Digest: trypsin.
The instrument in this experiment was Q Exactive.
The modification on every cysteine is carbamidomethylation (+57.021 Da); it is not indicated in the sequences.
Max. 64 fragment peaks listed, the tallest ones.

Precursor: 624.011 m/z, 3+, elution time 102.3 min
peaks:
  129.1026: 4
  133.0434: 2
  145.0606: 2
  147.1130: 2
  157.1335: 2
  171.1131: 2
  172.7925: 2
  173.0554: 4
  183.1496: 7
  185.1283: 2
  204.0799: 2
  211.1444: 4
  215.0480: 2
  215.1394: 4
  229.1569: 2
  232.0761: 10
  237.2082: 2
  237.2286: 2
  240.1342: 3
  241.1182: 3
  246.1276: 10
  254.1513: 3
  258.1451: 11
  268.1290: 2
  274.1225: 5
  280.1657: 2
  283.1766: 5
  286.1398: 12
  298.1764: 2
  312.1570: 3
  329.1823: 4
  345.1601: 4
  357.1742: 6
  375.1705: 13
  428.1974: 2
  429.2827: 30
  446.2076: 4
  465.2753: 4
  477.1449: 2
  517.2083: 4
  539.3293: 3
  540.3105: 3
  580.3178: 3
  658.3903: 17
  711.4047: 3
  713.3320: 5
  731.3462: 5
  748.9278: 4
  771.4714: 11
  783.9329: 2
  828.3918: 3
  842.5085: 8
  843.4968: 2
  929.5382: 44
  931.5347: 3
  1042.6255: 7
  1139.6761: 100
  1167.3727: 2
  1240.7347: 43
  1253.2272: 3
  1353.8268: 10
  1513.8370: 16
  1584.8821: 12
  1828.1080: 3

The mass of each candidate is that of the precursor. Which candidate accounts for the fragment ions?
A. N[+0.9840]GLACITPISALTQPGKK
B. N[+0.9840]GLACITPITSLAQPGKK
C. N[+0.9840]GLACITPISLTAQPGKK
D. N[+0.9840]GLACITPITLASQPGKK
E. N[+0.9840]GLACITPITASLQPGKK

N[+0.9840]GLACITPISALTQPGKK (A).

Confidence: 98%
Assigned peaks:
1139.68,y11
929.54,y9
1240.73,y12
429.28,y4
658.39,y6
1513.84,y14
375.17,internal-CIT
286.14,b3
1584.88,y15
771.47,y7
258.15,a3
246.13,internal-CI-CO
232.08,internal-AC
1353.83,y13
842.51,y8
183.15,internal-PI-CO
1042.63,y10
357.17,b4
731.35,b7
274.12,internal-CI
713.33,b7-H2O
283.18,internal-PGK
329.18,a4
211.14,internal-PI
446.21,internal-ACIT
465.28,y9 2+
345.16,internal-LAC
215.14,internal-IT
173.06,b2
129.10,y1-H2O
517.21,b5
540.31,y5-NH3
828.39,b8
147.11,y1
783.93,y15-H2O 2+
280.17,internal-PIS-H2O
298.18,internal-PIS
157.13,internal-LA-CO
145.06,a2
185.13,internal-LA
268.13,b3-H2O
133.04,immonium C(cam)
204.08,internal-AC-CO
171.11,internal-GL